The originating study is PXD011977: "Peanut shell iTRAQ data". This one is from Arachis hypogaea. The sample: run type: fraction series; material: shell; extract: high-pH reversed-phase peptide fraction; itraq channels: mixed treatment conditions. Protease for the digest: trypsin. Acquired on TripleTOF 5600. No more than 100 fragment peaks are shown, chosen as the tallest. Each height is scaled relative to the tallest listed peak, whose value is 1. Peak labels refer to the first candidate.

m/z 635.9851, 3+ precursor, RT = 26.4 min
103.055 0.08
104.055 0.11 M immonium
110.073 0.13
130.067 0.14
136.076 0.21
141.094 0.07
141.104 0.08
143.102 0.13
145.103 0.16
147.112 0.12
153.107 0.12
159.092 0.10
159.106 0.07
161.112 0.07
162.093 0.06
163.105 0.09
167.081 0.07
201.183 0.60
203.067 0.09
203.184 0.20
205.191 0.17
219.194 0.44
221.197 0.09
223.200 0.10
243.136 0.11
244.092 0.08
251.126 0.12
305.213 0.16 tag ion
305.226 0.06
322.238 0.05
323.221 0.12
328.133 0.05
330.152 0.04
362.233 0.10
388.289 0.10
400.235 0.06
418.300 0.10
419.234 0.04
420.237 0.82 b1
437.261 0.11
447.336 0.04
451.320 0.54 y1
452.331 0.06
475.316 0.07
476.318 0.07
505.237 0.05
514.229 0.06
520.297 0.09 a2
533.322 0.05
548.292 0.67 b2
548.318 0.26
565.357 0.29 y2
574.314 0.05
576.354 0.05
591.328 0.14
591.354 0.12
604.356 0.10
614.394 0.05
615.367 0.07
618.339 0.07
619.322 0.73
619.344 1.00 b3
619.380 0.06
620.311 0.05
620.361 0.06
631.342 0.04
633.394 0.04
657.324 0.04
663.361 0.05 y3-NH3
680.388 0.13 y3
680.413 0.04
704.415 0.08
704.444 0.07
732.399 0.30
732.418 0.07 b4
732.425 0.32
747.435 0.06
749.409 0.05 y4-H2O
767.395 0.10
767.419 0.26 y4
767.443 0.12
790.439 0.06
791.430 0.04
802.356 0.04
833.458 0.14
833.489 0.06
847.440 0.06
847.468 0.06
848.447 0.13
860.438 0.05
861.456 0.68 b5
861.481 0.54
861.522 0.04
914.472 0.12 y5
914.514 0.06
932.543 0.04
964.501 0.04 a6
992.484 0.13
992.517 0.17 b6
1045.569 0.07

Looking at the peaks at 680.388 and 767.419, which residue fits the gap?
The peaks are 87.031 apart, matching serine (S) with residue mass 87.032.

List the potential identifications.
(+304.21)-DQALEMFSDNK(+304.21)
How sure: almost certain

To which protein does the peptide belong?
threonine--tRNA ligase (Ahy_B05g078269, A0A444Z6Q5), residues 221 to 231.

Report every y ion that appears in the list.
y1, y2, y3, y4 and y5.